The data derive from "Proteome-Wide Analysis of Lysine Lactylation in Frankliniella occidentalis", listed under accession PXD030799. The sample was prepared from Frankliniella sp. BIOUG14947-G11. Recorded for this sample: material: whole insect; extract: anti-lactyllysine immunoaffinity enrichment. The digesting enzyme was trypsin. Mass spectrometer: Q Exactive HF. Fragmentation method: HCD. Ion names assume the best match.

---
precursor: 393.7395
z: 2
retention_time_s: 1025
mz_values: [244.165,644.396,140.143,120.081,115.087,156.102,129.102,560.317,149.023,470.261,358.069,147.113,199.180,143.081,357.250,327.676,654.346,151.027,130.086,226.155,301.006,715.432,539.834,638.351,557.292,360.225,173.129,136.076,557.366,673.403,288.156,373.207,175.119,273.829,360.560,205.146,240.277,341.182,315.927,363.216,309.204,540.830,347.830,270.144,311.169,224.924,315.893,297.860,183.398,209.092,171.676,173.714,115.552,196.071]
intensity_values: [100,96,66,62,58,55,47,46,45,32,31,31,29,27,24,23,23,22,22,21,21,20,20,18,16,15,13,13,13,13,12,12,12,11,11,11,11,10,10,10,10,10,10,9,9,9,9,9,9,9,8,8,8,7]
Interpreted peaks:
115.087 a2
129.102 y1-H2O
130.086 y1-NH3
143.081 b2
147.113 y1
226.155 y2-H2O
244.165 y2
357.250 y3
557.366 y4
644.396 y5
715.432 y6
Assignment: AASK[+72.0211]LPK
Est. probability: 0.90
Modified residues: lactylation on K4; Chemical formula: C35H63N9O11; Calculated monoisotopic mass: 785.4647 Da; Share of listed intensity explained: 37%; Backbone bonds with an ion: 6 of 6; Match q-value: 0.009; Neutral mass: 785.464 Da